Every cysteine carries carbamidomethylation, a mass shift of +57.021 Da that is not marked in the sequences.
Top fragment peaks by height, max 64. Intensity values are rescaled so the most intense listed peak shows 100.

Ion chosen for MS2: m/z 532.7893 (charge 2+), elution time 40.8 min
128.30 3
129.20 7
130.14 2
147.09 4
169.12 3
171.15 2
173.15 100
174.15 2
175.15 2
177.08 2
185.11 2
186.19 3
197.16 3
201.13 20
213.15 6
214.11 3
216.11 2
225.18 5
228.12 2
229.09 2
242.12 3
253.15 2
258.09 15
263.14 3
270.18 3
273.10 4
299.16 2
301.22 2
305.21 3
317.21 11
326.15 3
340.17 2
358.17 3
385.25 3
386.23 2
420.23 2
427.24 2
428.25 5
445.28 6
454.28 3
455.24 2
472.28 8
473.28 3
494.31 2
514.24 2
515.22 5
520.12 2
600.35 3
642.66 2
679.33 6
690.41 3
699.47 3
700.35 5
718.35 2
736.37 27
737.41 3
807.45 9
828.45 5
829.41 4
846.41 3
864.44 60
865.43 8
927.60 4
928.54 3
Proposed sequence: SLGAGFSQGLK
Assignment confidence: 99%
Elemental formula: C47H77N13O15
Share of listed intensity explained: 68%
Cleavages seen: 7 of 10
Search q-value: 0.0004
From protein: Proline-, glutamic acid- and leucine-rich protein 1 (PELP1, Q8IZL8)
Position in protein: 245-255
Organism: Homo sapiens
Peptide ends: one end was not made by the enzyme
Order not shown by the fragments: S1-L2, F6-S7, G9-L10
Fragment ions: 147.09 -> y1 | 317.21 -> y3 | 445.28 -> y4 | 679.33 -> y6 | 340.17 -> y6 2+ | 736.37 -> y7 | 807.45 -> y8 | 864.44 -> y9 | 201.13 -> b2 | 258.09 -> b3 | 386.23 -> b5 | 299.16 -> y3-H2O | 427.24 -> y4-H2O | 428.25 -> y4-NH3 | 514.24 -> y5-H2O | 718.35 -> y7-H2O | 846.41 -> y9-H2O | 173.15 -> a2 | 358.17 -> a5 | 737.41 -> y7 iso1 | 865.43 -> y9 iso1

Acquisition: Sample organism: Homo sapiens. Conditions of this sample: run type: fraction series; strain: HCCLM3; material: cultured cells; health: hepatocellular carcinoma; medium: DMEM with 10% fetal bovine serum; extract: whole-cell lysate tryptic peptides, high-pH reversed-phase fractionated; fraction: 4. Protein digestion was performed with trypsin. Instrument: Q Exactive HF, HCD. Low-resolution MS/MS; allow 0.5 m/z on fragment masses.